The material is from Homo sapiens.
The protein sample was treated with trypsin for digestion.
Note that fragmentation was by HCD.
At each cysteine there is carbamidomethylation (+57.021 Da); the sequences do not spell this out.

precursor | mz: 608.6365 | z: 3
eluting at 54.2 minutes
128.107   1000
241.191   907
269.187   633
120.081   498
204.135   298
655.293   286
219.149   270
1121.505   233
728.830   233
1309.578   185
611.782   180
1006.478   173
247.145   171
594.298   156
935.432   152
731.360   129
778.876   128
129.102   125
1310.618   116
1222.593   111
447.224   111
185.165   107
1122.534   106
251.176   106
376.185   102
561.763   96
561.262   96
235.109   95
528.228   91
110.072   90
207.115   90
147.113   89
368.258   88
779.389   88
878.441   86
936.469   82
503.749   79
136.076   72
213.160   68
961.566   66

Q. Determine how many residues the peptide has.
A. Residue count: 17.

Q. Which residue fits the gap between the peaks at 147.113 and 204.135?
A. Here the gap is 57.022, a match for glycine (G) with its residue mass of 57.021.

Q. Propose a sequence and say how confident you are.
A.
1. (+42.01)-LLVFSTDAGFHFAGDGK (0.99)

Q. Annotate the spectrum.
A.
a1 128.11
a2 241.19
b2 269.19
Imm-F 120.08
y2 204.14
y13^2 655.29
VF-28 internal 219.15
y11 1121.51
y14^2 728.83
y13 1309.58
y12^2 611.78
y10 1006.48
VF internal 247.15
y6 594.30
y9 935.43
y7 731.36
y1-18 129.10
y5 447.22
LV-28 internal 185.17
b2-18 251.18
y4 376.19
y11^2 iso1 561.76
y11^2 561.26
FS internal 235.11
Imm-H 110.07
FS-28 internal 207.12
y1 147.11
b3 368.26
y10^2 503.75
LV internal 213.16

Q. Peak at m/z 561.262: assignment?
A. That's y11^2 at m/z 561.262, in other words the last 11 residues (DAGFHFAGDGK), charge 2+.

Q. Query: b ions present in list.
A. b2 and b3.

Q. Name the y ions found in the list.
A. y1, y2, y4, y5, y6, y7, y9, y10, y11, y12, y13 and y14.

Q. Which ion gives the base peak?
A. Peak m/z 128.107 -> a1: the first residue (L), charge 1+, minus CO.